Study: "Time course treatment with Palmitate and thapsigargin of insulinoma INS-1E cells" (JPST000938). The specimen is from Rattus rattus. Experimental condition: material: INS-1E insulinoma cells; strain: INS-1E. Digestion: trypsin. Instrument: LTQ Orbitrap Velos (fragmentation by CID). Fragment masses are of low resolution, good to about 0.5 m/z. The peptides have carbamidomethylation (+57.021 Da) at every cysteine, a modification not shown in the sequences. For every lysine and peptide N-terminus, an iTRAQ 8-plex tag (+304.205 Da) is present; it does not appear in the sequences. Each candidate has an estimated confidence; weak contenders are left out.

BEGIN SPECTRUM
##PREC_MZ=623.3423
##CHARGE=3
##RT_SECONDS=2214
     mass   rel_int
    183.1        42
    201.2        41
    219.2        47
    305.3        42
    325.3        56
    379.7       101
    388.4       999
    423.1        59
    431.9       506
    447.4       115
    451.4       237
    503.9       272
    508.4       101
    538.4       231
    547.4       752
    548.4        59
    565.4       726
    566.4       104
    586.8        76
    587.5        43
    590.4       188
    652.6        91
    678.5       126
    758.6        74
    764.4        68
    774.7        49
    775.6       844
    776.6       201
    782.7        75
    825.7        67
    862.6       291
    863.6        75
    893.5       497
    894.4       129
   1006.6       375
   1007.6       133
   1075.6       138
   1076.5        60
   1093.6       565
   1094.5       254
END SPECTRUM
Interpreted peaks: b3²⁺ at 325.3; y4²⁺ at 388.4; y5²⁺ at 431.9; b5²⁺ at 447.4; y1 at 451.4; b6²⁺ at 503.9; b7-H2O²⁺ at 538.4; b7²⁺ or y2-H2O at 547.4; y2 at 565.4; y2+i at 566.4; b8-H2O²⁺ at 586.8; b9²⁺ at 652.6; y3 at 678.5; y4-NH3 at 758.6; b4 at 764.4; y4 at 775.6; y4+i at 776.6; y5 at 862.6; y5+i at 863.6; b5 at 893.5; b5+i at 894.4; b6 at 1006.6; b6+i at 1007.6; b7-H2O at 1075.6; b7 at 1093.6; b7+i at 1094.5
Candidate peptides:
1. SQEDEISPINK | secure
Calculated monoisotopic mass: 1867.0148 Da
Precursor error: -5.2 ppm
Bond coverage: 8 of 10
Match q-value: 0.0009
Precursor neutral mass: 1867.005 Da